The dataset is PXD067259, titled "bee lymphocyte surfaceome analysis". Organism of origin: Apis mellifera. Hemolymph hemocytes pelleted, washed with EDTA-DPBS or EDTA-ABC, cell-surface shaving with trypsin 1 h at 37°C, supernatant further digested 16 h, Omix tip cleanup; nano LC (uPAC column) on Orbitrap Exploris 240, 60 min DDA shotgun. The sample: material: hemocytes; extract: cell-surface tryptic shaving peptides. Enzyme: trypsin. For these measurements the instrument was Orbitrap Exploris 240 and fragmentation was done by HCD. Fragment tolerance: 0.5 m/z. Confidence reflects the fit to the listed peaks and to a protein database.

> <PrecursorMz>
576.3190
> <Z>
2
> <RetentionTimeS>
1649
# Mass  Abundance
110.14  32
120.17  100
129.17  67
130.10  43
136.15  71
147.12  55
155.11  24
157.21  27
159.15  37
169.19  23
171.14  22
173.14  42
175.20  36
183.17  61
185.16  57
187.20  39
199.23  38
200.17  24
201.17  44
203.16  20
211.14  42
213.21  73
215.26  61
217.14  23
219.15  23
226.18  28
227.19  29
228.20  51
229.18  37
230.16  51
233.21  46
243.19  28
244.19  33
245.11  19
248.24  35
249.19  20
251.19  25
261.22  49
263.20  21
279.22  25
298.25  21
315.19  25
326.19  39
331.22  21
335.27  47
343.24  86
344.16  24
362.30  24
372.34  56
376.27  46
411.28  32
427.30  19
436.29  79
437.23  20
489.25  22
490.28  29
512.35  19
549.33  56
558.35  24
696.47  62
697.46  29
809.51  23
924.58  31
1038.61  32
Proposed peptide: INDLFITSTK - very strong, 99%
Modifications: none
Elemental formula: C52H86N12O17
Calculated monoisotopic mass: 1150.6234 Da
Error: +0.1 ppm
Source protein: Uncharacterized protein LOC100578631 (100578631, A0A7M7H355)
Position in protein: 572-581
Measured neutral mass: 1150.623 Da
Residues whose order the peaks leave open: none
Annotated peaks:
147.12 → y1
248.24 → y2
335.27 → y3
436.29 → y4
549.33 → y5
696.47 → y6
809.51 → y7
924.58 → y8
1038.61 → y9
228.20 → b2
343.24 → b3
129.17 → y1-H2O
211.14 → b2-NH3
326.19 → b3-NH3
315.19 → a3
120.17 → immonium F
437.23 → y4 M+1
697.46 → y6 M+1